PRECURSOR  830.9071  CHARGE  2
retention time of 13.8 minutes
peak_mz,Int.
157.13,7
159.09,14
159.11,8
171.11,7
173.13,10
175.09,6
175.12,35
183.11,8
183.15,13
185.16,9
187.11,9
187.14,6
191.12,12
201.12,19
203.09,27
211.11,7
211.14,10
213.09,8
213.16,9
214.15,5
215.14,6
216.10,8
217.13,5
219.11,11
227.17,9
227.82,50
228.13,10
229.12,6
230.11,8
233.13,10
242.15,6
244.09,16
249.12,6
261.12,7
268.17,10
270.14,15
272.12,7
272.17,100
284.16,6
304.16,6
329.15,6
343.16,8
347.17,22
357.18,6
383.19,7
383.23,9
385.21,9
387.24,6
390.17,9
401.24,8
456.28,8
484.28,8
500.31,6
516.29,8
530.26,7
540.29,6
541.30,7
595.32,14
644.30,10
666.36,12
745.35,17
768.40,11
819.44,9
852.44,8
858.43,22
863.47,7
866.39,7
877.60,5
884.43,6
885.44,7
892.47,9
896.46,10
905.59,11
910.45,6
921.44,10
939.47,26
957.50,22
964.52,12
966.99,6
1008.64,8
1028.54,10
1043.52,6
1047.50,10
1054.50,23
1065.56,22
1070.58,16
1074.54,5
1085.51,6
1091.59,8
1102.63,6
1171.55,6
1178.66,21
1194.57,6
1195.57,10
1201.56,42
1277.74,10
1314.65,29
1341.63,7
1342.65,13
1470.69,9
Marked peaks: 175.12 y1, 595.32 y5, 666.36 y6, 852.44 y7, 939.47 y8, 1054.50 y9, 1201.56 y10, 1314.65 y11, 219.11 b2, 347.17 b3, 191.12 a2, 159.09 W immonium
Candidates: {"AFQLFDSWAGYLSR": "confident"}
Error: -2.9 ppm | Intensity explained: 21% | Backbone bonds with an ion: 9 of 13 | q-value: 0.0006 | Neutral mass: 1659.800 Da | Order taken from the database: A1-F2, G10-S13

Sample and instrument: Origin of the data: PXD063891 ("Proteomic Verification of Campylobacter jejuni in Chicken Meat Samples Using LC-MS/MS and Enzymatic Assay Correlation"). Experimental condition: material: bacterial colonies isolated from retail chicken meat; medium: selective agar, microaerobic, 37 °C; extract: whole-cell lysate, in-gel trypsin digest. Enzyme used for proteolysis: trypsin. Measurements were performed with Orbitrap Exploris 240 as the instrument.